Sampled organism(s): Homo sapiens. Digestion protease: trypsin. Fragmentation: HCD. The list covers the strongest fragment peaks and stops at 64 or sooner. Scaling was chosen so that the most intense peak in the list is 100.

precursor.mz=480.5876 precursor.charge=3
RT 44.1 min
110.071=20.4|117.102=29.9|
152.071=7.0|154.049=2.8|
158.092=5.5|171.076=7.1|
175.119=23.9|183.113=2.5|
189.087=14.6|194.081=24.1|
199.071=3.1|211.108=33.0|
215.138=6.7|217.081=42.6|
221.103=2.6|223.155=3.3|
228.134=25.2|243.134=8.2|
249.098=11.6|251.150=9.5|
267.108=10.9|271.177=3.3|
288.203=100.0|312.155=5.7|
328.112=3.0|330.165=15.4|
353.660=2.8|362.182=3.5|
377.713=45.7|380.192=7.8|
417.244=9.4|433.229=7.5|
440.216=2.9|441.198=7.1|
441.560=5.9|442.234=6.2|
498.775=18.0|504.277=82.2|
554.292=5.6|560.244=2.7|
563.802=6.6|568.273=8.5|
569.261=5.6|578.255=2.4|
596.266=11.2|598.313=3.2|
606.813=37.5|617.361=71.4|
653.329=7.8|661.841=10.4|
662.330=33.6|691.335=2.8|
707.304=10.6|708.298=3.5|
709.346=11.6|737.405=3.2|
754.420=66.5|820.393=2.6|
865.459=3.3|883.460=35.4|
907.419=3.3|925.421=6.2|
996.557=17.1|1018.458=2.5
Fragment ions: y1 +R (175.119), y2 +L (288.203), y3 +E (417.244), y4 +S (504.277), y5 +L (617.361), y6 +H (754.420), y6^2+ (377.713), y7 +E (883.460), y7^2+ (442.234), y8^2+ +L (498.775), y10^2+ +SE (606.813), b2 +VQ (228.134), y1-NH3 (158.092), y2-NH3 (271.177), y7-H2O (865.459), y7-H2O^2+ (433.229), y9-H2O^2+ (554.292), y11-H2O^2+ (661.841), y11-NH3^2+ (662.330), b2-NH3 (211.108), internal SE-CO (189.087), internal SE-H2O (199.071), internal EL-CO (215.138), internal SE (217.081), internal HL-CO (223.155), internal EL (243.134), internal EH-H2O (249.098), internal HL (251.150), internal EH (267.108), internal SEL-H2O (312.155), internal SEL (330.165), internal LEH-H2O (362.182), internal LEH (380.192), immonium H (110.071)
Sequence: VQSELEHLSELR (prob. 0.99)
Calculated monoisotopic mass: 1438.7416 Da; Precursor error: -0.4 ppm; Cleavages seen: 9 of 11; Protein's organism: Homo sapiens; Measured neutral mass: 1438.741 Da